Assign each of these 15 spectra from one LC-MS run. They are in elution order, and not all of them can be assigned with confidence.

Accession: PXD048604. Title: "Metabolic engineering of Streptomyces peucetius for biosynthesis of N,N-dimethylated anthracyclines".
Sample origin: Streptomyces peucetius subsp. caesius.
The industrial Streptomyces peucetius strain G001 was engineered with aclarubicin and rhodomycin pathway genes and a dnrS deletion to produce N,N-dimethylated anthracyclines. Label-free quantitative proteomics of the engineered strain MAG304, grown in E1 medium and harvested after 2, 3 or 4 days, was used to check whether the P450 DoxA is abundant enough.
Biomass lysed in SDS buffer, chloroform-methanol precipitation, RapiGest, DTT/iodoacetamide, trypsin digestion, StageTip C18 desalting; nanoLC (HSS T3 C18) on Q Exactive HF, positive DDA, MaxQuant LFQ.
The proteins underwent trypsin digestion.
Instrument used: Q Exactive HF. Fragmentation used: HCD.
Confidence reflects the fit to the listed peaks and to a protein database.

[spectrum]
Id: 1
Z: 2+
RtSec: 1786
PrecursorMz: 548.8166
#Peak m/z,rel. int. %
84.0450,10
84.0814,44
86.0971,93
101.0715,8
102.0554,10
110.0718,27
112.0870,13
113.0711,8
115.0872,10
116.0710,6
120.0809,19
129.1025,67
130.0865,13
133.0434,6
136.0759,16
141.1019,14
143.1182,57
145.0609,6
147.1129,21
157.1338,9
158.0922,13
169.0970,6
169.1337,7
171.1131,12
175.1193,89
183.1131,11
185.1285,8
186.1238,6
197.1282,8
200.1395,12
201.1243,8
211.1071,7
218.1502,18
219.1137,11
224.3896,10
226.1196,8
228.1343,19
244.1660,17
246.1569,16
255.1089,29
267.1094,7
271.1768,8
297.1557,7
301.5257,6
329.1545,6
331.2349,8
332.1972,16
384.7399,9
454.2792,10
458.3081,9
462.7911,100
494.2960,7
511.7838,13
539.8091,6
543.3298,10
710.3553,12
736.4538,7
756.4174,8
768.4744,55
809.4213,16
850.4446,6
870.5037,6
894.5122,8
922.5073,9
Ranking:
1) (cam)-DRPNVAVLR	tentative, 45%
2) D(cam)RPNVAVLR	tentative, 45%
Same sequence; the site is what is uncertain.
Protein's organism: Streptomyces peucetius
Annotated peaks, assuming the first:
* 175.12 = y1
* 458.31 = y4
* 768.47 = y7
* 384.74 = y7++
* 462.79 = y8++
* 329.15 = b2
* 710.36 = b6
* 809.42 = b7
* 922.51 = b8
* 158.09 = y1-NH3
* 271.18 = y2-NH3
* 454.28 = y8-NH3++
* 145.06 = a1
* 894.51 = a8
* 539.81 = parent-H2O++
* 86.10 = Imm-L/I
* 112.09 = Imm-R-NH3

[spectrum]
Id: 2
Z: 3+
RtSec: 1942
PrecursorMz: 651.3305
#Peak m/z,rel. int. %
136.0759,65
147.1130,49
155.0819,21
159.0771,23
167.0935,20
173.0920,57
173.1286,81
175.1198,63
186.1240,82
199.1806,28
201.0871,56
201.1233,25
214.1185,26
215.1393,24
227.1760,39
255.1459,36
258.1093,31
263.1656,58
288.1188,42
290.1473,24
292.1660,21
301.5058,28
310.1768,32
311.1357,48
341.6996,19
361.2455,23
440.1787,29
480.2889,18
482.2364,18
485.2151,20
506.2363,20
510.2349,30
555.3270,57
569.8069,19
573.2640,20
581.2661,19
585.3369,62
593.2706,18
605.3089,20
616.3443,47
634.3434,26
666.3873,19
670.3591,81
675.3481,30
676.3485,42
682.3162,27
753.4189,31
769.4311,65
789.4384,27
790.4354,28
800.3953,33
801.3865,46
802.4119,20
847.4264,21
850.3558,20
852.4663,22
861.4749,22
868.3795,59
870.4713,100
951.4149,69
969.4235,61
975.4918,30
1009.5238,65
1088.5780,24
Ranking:
1) (cam)-AEVSHTADTITVDGHTIK	doubtful, 35%
2) AEVSH(cam)TADTITVDGHTIK	doubtful, 35%
Same sequence; the site is what is uncertain.
Annotated peaks, assuming the first:
* 147.11 = y1
* 361.25 = y3
* 555.33 = y5
* 670.36 = y6
* 769.43 = y7
* 870.47 = y8
* 258.11 = b2
* 581.27 = b5
* 682.32 = b6
* 868.38 = b8
* 969.42 = b9
* 485.22 = b9++
* 480.29 = y4-H2O
* 852.47 = y8-H2O
* 951.41 = b9-H2O
* 288.12 = internal TAD

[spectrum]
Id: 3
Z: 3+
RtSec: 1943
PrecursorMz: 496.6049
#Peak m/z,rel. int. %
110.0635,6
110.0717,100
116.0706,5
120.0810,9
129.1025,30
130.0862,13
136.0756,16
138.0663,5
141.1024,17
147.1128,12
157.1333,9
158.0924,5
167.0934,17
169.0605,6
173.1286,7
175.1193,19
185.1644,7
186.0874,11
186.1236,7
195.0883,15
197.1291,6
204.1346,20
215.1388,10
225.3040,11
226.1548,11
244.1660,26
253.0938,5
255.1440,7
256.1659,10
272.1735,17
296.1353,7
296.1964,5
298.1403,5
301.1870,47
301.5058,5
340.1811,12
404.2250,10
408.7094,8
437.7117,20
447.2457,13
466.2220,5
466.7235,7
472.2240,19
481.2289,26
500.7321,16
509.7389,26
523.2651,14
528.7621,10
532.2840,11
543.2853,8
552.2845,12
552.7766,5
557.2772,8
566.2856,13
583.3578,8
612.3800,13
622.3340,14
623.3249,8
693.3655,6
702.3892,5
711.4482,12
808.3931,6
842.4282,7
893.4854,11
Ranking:
1) HGTLNVH(cam)DSLLPK	leaning, 70%
Annotated peaks:
* 147.11 = y1
* 244.17 = y2
* 195.09 = b2
* 296.14 = b3
* 523.27 = b5
* 622.33 = b6
* 408.71 = b7++
* 466.22 = b8++
* 509.74 = b9++
* 566.29 = b10++
* 129.10 = y1-H2O
* 130.09 = y1-NH3
* 226.15 = y2-H2O
* 500.73 = b9-H2O++
* 557.28 = b10-H2O++
* 167.09 = a2
* 110.07 = Imm-H

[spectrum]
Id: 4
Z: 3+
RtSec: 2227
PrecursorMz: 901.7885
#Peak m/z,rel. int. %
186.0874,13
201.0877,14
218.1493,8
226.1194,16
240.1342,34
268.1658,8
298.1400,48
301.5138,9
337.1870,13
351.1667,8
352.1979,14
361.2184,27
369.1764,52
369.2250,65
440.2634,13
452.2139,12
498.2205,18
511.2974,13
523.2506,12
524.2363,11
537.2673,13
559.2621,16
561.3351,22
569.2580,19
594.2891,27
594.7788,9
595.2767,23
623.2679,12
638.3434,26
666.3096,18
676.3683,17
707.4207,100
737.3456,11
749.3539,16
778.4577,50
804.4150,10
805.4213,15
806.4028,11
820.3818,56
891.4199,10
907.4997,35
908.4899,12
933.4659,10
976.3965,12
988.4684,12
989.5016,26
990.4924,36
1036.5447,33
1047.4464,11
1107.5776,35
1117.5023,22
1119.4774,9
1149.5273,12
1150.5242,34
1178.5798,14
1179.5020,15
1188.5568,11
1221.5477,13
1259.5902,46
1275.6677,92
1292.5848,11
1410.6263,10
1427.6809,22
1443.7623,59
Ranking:
1) APAEPQPEPAEAAPAPAAEEAPVAAPPR isolated at M+1	confident, 99%
Share of listed intensity explained: 69%; Order taken from the database: A1-A3, P5-Q6, P7-E8, P9-A10, E11-A12, P14-A15, P16-A17, P22-V23, P26-R28
Annotated peaks:
* 369.23 = y3
* 440.26 = y4
* 511.30 = y5
* 707.42 = y7
* 778.46 = y8
* 907.50 = y9
* 1036.54 = y10
* 1107.58 = y11
* 1275.67 = y13
* 638.34 = y13++
* 1443.76 = y15
* 240.13 = b3
* 369.18 = b4
* 594.29 = b6
* 820.38 = b8
* 988.47 = b10
* 1188.56 = b12
* 1259.59 = b13
* 1427.68 = b15
* 352.20 = y3-NH3
* 933.47 = y20-NH3++
* 351.17 = b4-H2O
* 201.09 = internal AE
* 226.12 = internal PQ
* 268.17 = internal APV
* 298.14 = internal PAE
* 337.19 = internal APAP
* 452.21 = internal EPQP
* 498.22 = internal PAAEE
* 523.25 = internal PAEPQ
* 524.24 = internal PEPAE
* 537.27 = internal PAEAAP
* 569.26 = internal PAAEEA
* 595.28 = internal PEPAEA

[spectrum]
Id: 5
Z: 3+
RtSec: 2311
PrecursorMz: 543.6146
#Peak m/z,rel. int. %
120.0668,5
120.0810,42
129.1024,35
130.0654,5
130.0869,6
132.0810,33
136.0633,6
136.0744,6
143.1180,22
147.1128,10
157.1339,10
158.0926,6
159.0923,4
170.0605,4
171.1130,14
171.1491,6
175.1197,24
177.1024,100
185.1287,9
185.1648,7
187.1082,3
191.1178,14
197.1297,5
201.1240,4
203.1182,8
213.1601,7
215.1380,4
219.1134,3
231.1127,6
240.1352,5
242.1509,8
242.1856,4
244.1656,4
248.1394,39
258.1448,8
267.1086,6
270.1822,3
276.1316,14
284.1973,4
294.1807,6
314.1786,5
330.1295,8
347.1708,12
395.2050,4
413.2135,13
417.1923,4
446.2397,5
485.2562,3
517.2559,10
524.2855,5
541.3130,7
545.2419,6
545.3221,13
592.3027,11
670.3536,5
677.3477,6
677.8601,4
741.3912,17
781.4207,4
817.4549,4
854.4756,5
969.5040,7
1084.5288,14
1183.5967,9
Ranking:
1) (cam)-FAAVVDDIAEKHEK	tentative, 60%
Annotated peaks:
* 147.11 = y1
* 413.21 = y3
* 541.31 = y4
* 670.35 = y5
* 741.39 = y6
* 854.48 = y7
* 969.50 = y8
* 485.26 = y8++
* 1084.53 = y9
* 1183.60 = y10
* 592.30 = y10++
* 276.13 = b2
* 347.17 = b3
* 446.24 = b4
* 677.35 = b12++
* 129.10 = y1-H2O
* 130.09 = y1-NH3
* 258.14 = y2-H2O
* 395.21 = y3-H2O
* 524.29 = y4-NH3
* 177.10 = a1
* 248.14 = a2
* 143.12 = internal AV-CO
* 157.13 = internal IA-CO
* 171.11 = internal AV
* 185.13 = internal IA
* 242.15 = internal AAV
* 267.11 = internal HE
* 270.18 = internal AVV
* 330.13 = internal VDD
* 120.08 = Imm-F

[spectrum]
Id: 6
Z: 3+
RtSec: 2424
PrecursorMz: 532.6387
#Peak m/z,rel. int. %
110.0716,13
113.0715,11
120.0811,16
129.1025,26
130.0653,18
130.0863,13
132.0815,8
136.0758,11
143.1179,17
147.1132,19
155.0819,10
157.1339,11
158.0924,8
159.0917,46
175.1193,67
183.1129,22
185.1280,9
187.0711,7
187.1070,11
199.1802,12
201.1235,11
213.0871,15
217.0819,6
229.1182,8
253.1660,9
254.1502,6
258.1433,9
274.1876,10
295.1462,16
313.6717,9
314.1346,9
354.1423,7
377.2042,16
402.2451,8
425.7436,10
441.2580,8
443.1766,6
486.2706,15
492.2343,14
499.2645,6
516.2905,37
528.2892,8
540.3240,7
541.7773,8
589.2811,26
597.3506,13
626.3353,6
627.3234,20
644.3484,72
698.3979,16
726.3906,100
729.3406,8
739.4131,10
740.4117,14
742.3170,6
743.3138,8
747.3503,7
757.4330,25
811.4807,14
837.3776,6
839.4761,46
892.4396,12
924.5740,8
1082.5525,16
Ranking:
1) (cam)-LRNVGELIQNQVR	tentative, 60%
Annotated peaks:
* 175.12 = y1
* 274.19 = y2
* 402.25 = y3
* 516.29 = y4
* 644.35 = y5
* 757.43 = y6
* 441.26 = b3
* 540.32 = b4
* 597.35 = b5
* 726.39 = b6
* 839.48 = b7
* 158.09 = y1-NH3
* 499.26 = y4-NH3
* 627.32 = y5-NH3
* 740.41 = y6-NH3
* 143.12 = a1
* 698.40 = a6
* 811.48 = a7
* 187.07 = internal GE

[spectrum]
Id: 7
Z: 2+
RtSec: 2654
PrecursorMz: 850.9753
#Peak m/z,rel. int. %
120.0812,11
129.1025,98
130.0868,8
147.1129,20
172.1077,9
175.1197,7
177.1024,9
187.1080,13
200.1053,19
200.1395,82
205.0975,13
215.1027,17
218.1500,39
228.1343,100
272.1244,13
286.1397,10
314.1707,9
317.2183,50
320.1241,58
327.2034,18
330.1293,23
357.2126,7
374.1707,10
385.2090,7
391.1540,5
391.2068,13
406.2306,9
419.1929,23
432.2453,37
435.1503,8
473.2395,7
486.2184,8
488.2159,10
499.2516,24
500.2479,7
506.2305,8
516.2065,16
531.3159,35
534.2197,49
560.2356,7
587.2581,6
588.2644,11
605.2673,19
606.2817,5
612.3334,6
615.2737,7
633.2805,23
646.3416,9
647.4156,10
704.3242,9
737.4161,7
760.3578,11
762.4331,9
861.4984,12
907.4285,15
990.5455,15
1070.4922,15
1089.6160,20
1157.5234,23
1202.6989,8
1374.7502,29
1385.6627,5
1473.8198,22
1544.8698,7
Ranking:
1) (cam)-VAVGDIVEVDKISTAK	fairly confident, 85%
Share of listed intensity explained: 50%; Order taken from the database: G4-D5, K11-I12, S13-T14
Annotated peaks:
* 147.11 = y1
* 218.15 = y2
* 406.23 = y4
* 647.42 = y6
* 762.43 = y7
* 861.50 = y8
* 990.55 = y9
* 1089.62 = y10
* 1202.70 = y11
* 1374.75 = y13
* 1473.82 = y14
* 737.42 = y14++
* 1544.87 = y15
* 228.13 = b2
* 327.20 = b3
* 499.25 = b5
* 612.33 = b6
* 130.09 = y1-NH3
* 129.10 = a1
* 200.14 = a2
* 187.11 = internal VD-CO
* 215.10 = internal VD
* 272.12 = internal VGD
* 286.14 = internal GDI
* 357.21 = internal DKI
* 385.21 = internal VGDI

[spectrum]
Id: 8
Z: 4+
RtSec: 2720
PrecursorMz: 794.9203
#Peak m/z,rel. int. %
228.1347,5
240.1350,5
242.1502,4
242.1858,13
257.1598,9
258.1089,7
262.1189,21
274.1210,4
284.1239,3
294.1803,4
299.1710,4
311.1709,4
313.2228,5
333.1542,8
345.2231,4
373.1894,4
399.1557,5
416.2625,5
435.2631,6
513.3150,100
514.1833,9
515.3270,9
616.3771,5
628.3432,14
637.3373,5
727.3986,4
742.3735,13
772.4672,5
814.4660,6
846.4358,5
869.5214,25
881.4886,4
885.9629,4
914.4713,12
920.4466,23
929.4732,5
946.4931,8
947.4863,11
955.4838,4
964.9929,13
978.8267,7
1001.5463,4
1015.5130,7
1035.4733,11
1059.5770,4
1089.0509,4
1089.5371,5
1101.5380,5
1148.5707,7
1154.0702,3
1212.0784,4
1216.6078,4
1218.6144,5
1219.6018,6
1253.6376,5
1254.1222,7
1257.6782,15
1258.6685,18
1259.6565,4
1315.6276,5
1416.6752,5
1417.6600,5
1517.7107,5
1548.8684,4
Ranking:
1) LKAAASKAEEFTTGGFRPVIGDDSVDPAAVR isolated at M+1	confident, 99%
Share of listed intensity explained: 44%; Order taken from the database: L1-K2, A4-E10, G15-D22, D23-S24, A29-R31
Annotated peaks:
* 345.22 = y3
* 416.26 = y4
* 513.32 = y5
* 257.16 = y5++
* 628.34 = y6
* 727.40 = y7
* 929.47 = y9
* 885.96 = y17++
* 914.47 = y18++
* 964.99 = y19++
* 1015.51 = y20++
* 1089.05 = y21++
* 978.83 = y29+++
* 242.19 = b2
* 313.22 = b3
* 1216.61 = b24-NH3++
* 240.14 = internal PAA
* 242.15 = internal AAV
* 262.12 = internal GGF
* 284.12 = internal DPA

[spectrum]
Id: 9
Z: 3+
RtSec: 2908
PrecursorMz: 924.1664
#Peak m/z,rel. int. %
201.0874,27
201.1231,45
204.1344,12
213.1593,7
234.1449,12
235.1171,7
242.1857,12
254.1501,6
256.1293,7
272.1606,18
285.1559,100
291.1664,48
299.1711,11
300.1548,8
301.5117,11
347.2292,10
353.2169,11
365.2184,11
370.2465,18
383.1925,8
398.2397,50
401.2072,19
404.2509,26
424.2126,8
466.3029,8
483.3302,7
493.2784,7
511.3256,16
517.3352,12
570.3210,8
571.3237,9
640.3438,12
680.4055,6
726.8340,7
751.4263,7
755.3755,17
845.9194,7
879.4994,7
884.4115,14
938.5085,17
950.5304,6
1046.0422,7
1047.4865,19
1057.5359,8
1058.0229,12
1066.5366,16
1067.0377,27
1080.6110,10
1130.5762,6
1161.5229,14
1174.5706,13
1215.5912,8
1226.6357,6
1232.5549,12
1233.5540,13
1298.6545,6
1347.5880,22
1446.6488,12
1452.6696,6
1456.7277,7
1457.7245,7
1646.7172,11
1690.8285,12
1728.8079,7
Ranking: no peptide assigned

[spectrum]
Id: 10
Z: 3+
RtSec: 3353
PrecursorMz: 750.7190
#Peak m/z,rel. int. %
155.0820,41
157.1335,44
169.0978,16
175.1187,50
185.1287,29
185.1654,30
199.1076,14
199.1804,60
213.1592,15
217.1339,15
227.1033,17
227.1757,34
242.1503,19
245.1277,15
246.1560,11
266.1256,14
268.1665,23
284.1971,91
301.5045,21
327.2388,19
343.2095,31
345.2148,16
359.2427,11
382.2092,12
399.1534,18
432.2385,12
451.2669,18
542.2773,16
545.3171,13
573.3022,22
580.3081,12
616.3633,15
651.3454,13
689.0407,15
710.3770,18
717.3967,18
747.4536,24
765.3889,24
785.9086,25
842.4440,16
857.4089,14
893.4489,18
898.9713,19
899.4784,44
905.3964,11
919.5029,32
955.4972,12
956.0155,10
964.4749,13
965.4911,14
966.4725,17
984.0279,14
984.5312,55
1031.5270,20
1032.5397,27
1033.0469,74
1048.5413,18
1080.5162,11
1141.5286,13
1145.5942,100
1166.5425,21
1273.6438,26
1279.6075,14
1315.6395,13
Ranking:
1) LVEEAPAPFLSEAQNAELYR isolated at M+3	fairly confident, 90%
Share of listed intensity explained: 15%; Protein's organism: Streptomyces peucetius; Order taken from the database: L1-V2, E3-A5, P6-A7, P8-E12, L18-Y19
Annotated peaks:
* 175.12 = y1
* 451.27 = y3
* 580.31 = y4
* 651.35 = y5
* 765.39 = y6
* 893.45 = y7
* 964.47 = y8
* 213.16 = b2
* 542.28 = b5
* 710.38 = b7
* 185.17 = a2

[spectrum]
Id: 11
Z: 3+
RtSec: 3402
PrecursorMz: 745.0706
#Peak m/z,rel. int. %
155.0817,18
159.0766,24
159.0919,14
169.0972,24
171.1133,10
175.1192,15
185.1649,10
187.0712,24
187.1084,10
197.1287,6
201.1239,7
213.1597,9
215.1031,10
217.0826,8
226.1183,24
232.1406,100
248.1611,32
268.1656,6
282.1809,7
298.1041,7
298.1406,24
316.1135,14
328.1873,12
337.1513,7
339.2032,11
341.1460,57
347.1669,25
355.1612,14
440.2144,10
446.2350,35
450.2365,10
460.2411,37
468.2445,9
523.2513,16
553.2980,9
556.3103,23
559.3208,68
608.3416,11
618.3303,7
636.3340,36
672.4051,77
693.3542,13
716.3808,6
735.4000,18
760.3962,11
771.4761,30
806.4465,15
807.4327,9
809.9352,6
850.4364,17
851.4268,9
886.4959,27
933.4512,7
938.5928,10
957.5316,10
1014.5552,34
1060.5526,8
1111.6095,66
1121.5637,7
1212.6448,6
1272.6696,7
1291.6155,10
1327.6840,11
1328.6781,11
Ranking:
1) VAPAEGPALVDTPGADVILVDGR isolated at M+1	confident, 99%
Share of listed intensity explained: 75%; Protein's organism: Streptomyces peucetius; Order taken from the database: V1-A2, G6-A8
Annotated peaks:
* 175.12 = y1
* 232.14 = y2
* 347.17 = y3
* 446.24 = y4
* 559.32 = y5
* 672.41 = y6
* 771.48 = y7
* 886.50 = y8
* 957.53 = y9
* 1014.56 = y10
* 1111.61 = y11
* 556.31 = y11++
* 1212.64 = y12
* 1327.68 = y13
* 171.11 = b2
* 268.17 = b3
* 339.20 = b4
* 468.24 = b5
* 693.35 = b8
* 806.45 = b9
* 328.19 = y6-NH3++
* 450.24 = b5-H2O
* 1328.68 = b15-H2O
* 155.08 = internal GP
* 159.08 = internal EG-CO
* 169.10 = internal AP
* 185.16 = internal LV-CO
* 187.07 = internal EG
* 187.11 = internal VD-CO
* 213.16 = internal LV
* 215.10 = internal VD
* 217.08 = internal DT
* 226.12 = internal GPA
* 282.18 = internal PAL
* 298.14 = internal PAE
* 341.15 = internal PGAD
* 355.16 = internal PAEG
* 440.21 = internal PGADV
* 523.25 = internal PAEGPA
* 553.30 = internal PGADVI

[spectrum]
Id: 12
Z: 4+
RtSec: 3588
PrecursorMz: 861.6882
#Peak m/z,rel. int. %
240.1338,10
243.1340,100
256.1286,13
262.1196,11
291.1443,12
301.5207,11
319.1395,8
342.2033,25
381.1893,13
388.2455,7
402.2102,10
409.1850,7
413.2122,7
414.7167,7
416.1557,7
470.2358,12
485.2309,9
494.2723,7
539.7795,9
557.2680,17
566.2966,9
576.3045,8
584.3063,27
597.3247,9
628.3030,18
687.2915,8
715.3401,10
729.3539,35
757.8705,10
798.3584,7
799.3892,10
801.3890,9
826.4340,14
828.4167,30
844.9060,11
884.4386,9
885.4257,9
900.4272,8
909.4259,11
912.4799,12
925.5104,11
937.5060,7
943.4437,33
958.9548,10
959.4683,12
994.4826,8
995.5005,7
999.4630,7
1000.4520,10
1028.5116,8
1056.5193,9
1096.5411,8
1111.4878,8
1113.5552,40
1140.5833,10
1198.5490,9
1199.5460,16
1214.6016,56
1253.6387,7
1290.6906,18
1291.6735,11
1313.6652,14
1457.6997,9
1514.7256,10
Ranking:
1) LEVPASGTAVSQLTTAVESSGGSVTGLDVTASGHEK isolated at M+1	confident, 99%
Share of listed intensity explained: 62%; Order taken from the database: L1-E2, P4-S6, G7-A9, S11-Q12, L13-T15, G22-S23, H34-K36
Annotated peaks:
* 413.21 = y3
* 470.24 = y4
* 557.27 = y5
* 628.30 = y6
* 729.35 = y7
* 828.42 = y8
* 414.72 = y8++
* 943.44 = y9
* 1056.52 = y10
* 1113.56 = y11
* 1214.60 = y12
* 1313.67 = y13
* 1457.70 = y15
* 1514.73 = y16
* 757.87 = y16++
* 801.39 = y17++
* 844.91 = y18++
* 909.43 = y19++
* 958.95 = y20++
* 994.48 = y21++
* 243.13 = b2
* 342.20 = b3
* 597.32 = b6
* 826.43 = b9
* 925.51 = b10
* 1140.58 = b12
* 1096.54 = y11-NH3
* 900.43 = y19-H2O++
* 256.13 = internal PAS
* 485.23 = internal PASGTA

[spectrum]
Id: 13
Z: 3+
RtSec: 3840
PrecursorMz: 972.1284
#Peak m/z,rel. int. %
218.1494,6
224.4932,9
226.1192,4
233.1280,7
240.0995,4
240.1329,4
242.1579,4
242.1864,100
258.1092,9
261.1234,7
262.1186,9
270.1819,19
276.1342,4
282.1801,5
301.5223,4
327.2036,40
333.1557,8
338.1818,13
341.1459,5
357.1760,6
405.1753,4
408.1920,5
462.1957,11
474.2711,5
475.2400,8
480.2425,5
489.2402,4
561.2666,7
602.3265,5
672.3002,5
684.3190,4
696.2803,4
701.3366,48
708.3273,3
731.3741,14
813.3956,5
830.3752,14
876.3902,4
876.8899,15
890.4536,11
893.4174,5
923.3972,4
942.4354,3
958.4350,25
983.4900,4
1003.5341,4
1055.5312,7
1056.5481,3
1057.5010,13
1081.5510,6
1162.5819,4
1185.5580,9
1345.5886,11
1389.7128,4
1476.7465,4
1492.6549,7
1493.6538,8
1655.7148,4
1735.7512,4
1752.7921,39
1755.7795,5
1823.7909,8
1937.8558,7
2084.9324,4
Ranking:
1) (cam)-VIGFQEVFNAPYFC(cam)QVQEPEHYR	leaning, 75%
Annotated peaks:
* 338.18 = y2
* 475.24 = y3
* 701.34 = y5
* 830.38 = y6
* 958.44 = y7
* 1057.50 = y8
* 1185.56 = y9
* 1345.59 = y10
* 1492.65 = y11
* 1655.71 = y12
* 1752.79 = y13
* 876.89 = y13++
* 1823.79 = y14
* 1937.86 = y15
* 2084.93 = y16
* 270.18 = b2
* 327.20 = b3
* 474.27 = b4
* 602.33 = b5
* 731.37 = b6
* 1162.58 = b10
* 684.32 = y5-NH3
* 1735.75 = y13-NH3
* 242.19 = a2
* 233.13 = internal PY-CO
* 240.10 = internal QE-H2O
* 258.11 = internal QE
* 261.12 = internal PY
* 262.12 = internal FN
* 276.13 = internal FQ
* 333.16 = internal GFQ
* 357.18 = internal QEV
* 405.18 = internal FQE
* 408.19 = internal PYF
* 462.20 = internal GFQE
* 696.28 = internal PYFC(cam)Q
* 1493.65 = y11 isotope

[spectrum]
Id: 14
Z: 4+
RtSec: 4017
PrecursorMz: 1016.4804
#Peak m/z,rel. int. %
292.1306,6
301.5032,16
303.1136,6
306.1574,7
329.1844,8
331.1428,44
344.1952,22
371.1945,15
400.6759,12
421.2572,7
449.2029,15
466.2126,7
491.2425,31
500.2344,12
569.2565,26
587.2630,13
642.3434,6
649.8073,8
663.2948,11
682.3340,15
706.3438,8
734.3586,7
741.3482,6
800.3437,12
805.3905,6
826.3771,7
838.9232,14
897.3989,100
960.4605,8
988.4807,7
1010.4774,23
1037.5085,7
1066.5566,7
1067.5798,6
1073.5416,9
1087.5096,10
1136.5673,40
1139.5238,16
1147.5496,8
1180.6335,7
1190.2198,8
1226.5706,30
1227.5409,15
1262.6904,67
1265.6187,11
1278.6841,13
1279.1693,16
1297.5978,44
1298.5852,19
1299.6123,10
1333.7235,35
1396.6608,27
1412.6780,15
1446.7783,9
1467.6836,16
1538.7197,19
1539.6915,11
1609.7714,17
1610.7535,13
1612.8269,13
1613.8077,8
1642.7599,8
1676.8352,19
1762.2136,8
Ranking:
1) MAQYGADTDTADRLAAAC(cam)AGLQSLAAAVASELPHGDGQMR isolated at M+2	fairly confident, 85%
2) MAQYGADTDTADRLAAAC(cam)AGLQ(deam)SLAAAVASELPHGDGQMR isolated at M+1	doubtful, 5%
Deamidation and a 13C precursor both add about 1 Da.
Share of listed intensity explained: 44%; Order taken from the database: M1-Q3, Y4-A16, A17-L24, G35-D36, G37-Q38, M39-R40
Annotated peaks, assuming the first:
* 306.16 = y2
* 491.24 = y4
* 663.29 = y6
* 800.34 = y7
* 400.68 = y7++
* 897.40 = y8
* 449.20 = y8++
* 1010.48 = y9
* 1139.52 = y10
* 1226.57 = y11
* 1297.60 = y12
* 1396.66 = y13
* 1467.68 = y14
* 734.36 = y14++
* 1538.72 = y15
* 1609.77 = y16
* 805.39 = y16++
* 331.14 = b3
* 826.38 = b16++
* 960.46 = y19-H2O++
* 292.13 = internal QY
* 303.11 = internal AAC(cam)

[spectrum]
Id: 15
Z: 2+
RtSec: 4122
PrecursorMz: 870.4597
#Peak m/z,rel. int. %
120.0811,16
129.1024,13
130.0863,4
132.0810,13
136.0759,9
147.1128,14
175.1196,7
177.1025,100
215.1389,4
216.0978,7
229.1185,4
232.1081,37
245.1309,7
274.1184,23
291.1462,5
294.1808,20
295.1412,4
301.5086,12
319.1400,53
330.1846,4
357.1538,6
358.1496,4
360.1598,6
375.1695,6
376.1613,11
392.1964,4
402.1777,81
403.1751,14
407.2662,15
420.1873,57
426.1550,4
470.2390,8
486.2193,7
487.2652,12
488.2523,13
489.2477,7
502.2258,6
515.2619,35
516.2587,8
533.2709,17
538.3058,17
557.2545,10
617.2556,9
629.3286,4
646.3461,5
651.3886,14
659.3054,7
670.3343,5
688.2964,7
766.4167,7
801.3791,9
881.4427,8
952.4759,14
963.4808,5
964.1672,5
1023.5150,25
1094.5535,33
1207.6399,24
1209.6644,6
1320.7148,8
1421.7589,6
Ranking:
1) (cam)-FNTLLAAADDLMLFK	leaning, 75%
Annotated peaks:
* 147.11 = y1
* 294.18 = y2
* 407.27 = y3
* 538.31 = y4
* 651.39 = y5
* 766.42 = y6
* 881.44 = y7
* 952.48 = y8
* 1023.52 = y9
* 1094.55 = y10
* 1207.64 = y11
* 1320.71 = y12
* 1421.76 = y13
* 319.14 = b2
* 420.19 = b3
* 533.27 = b4
* 129.10 = y1-H2O
* 130.09 = y1-NH3
* 402.18 = b3-H2O
* 515.26 = b4-H2O
* 629.33 = b5-NH3
* 177.10 = a1
* 291.15 = a2
* 392.20 = a3
* 215.14 = internal TL
* 216.10 = internal NT
* 229.12 = internal DL
* 245.13 = internal LM
* 360.16 = internal DLM
* 120.08 = Imm-F